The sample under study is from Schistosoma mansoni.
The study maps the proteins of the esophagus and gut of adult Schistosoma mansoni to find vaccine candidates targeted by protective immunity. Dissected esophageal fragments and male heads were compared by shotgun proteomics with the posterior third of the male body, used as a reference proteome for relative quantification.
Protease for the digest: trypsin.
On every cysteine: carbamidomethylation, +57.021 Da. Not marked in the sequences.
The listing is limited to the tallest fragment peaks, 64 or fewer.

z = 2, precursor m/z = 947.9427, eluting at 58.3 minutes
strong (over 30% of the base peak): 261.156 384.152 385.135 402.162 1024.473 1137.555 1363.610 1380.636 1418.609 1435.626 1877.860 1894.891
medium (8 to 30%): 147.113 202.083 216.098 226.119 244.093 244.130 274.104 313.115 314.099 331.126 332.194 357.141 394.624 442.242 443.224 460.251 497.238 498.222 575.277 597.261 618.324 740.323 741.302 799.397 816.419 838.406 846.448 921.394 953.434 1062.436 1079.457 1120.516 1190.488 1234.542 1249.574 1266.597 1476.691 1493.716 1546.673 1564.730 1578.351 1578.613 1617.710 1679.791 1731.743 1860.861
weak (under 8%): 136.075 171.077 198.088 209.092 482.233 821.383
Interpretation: QSDAINELADQLDQANK, carrying a sodium ion in place of a proton (+21.982 Da) at an undetermined site, probability 0.90
Assigned peaks:
147.113	y1
198.088	b2-H2O
216.098	b2
244.093	int. NE
244.130	y2-NH3
261.156	y2
274.104	int. SDA
313.115	b3-H2O
314.099	b3-NH3
331.126	b3
332.194	y3
384.152	b4-H2O
385.135	b4-NH3
402.162	b4
442.242	y4-H2O
443.224	y4-NH3
460.251	y4
497.238	b5-H2O
498.222	b5-NH3
575.277	y5
740.323	b7-H2O
741.302	b7-NH3
799.397	y7-NH3
816.419	y7
953.434	y8
1024.473	y9
1062.436	b10-NH3
1079.457	b10
1120.516	y10-NH3
1137.555	y10
1190.488	b11-NH3
1249.574	y11-NH3
1266.597	y11
1363.610	y12-NH3
1380.636	y12
1418.609	b13-NH3
1435.626	b13
1476.691	y13-NH3
1493.716	y13
1546.673	b14-NH3
1564.730	y14
1617.710	b15-NH3
1679.791	y15
1731.743	b16-NH3